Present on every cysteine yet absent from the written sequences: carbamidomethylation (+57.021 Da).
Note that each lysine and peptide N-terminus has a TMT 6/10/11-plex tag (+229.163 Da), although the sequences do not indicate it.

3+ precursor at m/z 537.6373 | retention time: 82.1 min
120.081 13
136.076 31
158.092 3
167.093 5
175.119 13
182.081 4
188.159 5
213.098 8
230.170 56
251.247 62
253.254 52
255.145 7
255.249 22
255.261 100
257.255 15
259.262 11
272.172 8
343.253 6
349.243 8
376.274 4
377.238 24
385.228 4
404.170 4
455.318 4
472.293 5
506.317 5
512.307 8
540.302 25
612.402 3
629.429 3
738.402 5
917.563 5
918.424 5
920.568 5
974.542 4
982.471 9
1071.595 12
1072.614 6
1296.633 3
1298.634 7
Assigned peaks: F immonium (120.081), Y immonium (136.076), y1-NH3 (158.092), y1 (175.119), intact tag (230.170), y2-NH3 (255.145), y2 (272.172), a1 (349.243), b1 (377.238), a2 (512.307), b2 (540.302), y3-NH3 (612.402), y3 (629.429), b4 (738.402), y6 (974.542), b6 (982.471), y7 (1071.595)
Assignment: FYPTEDKPR
Estimated probability: 99%
Modifications: only the fixed ones | Molecular formula: C69[13C]8H117N15[15N]2O20 | Precursor mass error: +1.9 ppm | Explained intensity: 40% | Cleavages seen: 7 of 8 | Measured neutral mass: 1609.890 Da

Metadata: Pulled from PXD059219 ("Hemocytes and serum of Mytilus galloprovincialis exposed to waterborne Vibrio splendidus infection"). Source species: Mytilus galloprovincialis. Sample conditions: run type: fraction series; material: hemocytes; tmt mix: 5 control and 5 Vibrio splendidus infected pools; fraction: high pH fraction 5. Peptides were produced with trypsin as the protease. Data were collected on LTQ Orbitrap Elite.